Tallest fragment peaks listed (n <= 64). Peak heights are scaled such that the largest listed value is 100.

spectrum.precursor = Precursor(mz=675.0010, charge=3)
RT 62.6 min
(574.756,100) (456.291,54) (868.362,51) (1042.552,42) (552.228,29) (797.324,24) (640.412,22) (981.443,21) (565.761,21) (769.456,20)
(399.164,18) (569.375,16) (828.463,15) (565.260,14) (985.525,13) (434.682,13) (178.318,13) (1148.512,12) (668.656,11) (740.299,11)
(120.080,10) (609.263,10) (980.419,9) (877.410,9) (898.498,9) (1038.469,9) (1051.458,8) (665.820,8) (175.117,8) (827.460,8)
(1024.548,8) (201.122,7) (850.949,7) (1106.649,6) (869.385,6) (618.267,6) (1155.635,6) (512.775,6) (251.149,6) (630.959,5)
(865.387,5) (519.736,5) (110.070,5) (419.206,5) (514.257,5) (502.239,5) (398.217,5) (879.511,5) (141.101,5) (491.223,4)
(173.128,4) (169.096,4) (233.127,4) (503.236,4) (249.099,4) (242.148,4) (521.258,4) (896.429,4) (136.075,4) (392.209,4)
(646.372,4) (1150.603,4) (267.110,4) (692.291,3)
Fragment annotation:
175.117 y1
456.291 y4
569.375 y5
640.412 y6
769.456 y7
898.498 y8
985.525 y9
1042.552 y10
1155.635 y11
267.110 b2
609.263 b6
740.299 b7
797.324 b8
399.164 b8 2+
868.362 b9
434.682 b9 2+
981.443 b10
491.223 b10 2+
1038.469 b11
519.736 b11 2+
692.291 b14 2+
1024.548 y10-H2O
512.775 y10-H2O 2+
249.099 b2-H2O
141.101 int(PA-CO)
169.096 int(PA)
242.148 int(GAI)
110.070 H immonium
First choice: HEAAEAMGAIGSEEALPALR, high, 99%
Calculated mass: 2021.9840 Da | Precursor error: -1.4 ppm | Backbone bonds with an ion: 13 of 19 | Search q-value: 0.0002 | Protein: Deoxyhypusine hydroxylase (FGENESH: predicted gene_1.104, A0A0K3C5X8) | Residues: 89-108 | Organism: Rhodotorula toruloides | Precursor neutral mass: 2021.981 Da | Residues whose order the peaks leave open: H1-E2, A3-A6, P17-L19

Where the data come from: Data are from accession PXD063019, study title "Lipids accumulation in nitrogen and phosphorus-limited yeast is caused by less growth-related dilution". Species listed for the study: Yarrowia lipolytica and Rhodotorula toruloides. Sample conditions: strain: IFO0880; material: cells; method: label-free data-dependent acquisition, Orbitrap Fusion Lumos. Digestion was done with trypsin. Fragmentation mode: HCD.